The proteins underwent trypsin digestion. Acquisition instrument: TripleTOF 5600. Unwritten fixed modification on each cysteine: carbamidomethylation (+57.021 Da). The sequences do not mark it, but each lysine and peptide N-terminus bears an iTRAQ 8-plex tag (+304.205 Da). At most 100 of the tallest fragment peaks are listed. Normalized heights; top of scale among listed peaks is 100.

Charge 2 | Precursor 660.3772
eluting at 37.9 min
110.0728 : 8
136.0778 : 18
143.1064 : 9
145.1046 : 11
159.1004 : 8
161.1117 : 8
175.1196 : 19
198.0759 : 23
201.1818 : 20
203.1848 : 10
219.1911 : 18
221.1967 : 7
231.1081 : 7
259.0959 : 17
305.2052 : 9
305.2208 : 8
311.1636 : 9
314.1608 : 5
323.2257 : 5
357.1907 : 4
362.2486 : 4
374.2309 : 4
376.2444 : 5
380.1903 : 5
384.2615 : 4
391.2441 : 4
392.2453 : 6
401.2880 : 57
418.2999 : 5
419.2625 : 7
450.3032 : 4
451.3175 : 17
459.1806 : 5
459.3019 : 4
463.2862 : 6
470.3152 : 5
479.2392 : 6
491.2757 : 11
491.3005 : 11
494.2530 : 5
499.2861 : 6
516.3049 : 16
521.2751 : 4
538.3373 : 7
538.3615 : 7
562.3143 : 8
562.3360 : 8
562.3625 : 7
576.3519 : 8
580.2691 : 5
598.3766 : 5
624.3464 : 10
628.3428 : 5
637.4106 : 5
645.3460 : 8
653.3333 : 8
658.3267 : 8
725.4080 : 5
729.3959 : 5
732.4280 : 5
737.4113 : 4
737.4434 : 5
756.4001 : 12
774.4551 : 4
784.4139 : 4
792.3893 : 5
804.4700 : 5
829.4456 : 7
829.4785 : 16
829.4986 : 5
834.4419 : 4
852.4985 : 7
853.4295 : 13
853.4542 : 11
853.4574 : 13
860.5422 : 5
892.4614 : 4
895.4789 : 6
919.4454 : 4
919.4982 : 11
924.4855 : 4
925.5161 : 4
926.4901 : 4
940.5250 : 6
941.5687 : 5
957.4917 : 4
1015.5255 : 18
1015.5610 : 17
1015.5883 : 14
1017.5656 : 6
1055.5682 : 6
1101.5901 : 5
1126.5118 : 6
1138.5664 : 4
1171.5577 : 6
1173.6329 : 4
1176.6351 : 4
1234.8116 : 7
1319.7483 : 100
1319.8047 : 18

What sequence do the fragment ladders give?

The precursor is at m/z 660.3772, its charge is 2+, and its neutral mass is 1318.740 Da.

y ladder, starting at 19.018 for water plus a proton, read from the C-terminus:
y1 175.1196: +156.1018 = R
y3 401.2880: +226.1684 = possibly L/I + L/I
y4 516.3049: +115.0169 = possibly D
y5 645.3460: +129.0411 = E
y7 829.4785: +184.1325 = a mass that would fit A + L/I
Final y -> MH+: 490.27 = W with the terminal +304.21

b series read N-terminus first; origin at a proton (1.007):
b1 491.3005: +490.2932 = W with the terminal +304.21
b2 562.3360: +71.0355 = A
b4 804.4700: +242.1340 = a mass that would fit E + L/I
b5 919.4982: +115.0282 = possibly D
Delta (MH+ - H2O - last b): 382.24 = a gap, left open

Across the two ladders, b 562.3360 to the complement of y 645.3460: 113.07 = L/I

So far the sequence reads WALE[115.0282][226.1684]R, with masses in place of the unread parts. Each L may be isoleucine.

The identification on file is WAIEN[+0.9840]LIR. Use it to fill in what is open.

115.0282 Da is N[+0.9840], whose residues add up to 115.027.
226.1684 Da is LI, whose residues add up to 226.168.
The whole peptide comes to 1318.755 Da, against 1318.740 measured.

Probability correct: 0.99
Ions assigned: 401.2880 = y3, 175.1196 = y1, 1015.5255 = b6-NH3, 516.3049 = y4, 829.4785 = y7, 491.3005 = b1, 919.4982 = b5, 562.3360 = b2, 645.3460 = y5, 499.2861 = y4-NH3, 804.4700 = b4, 384.2615 = y3-NH3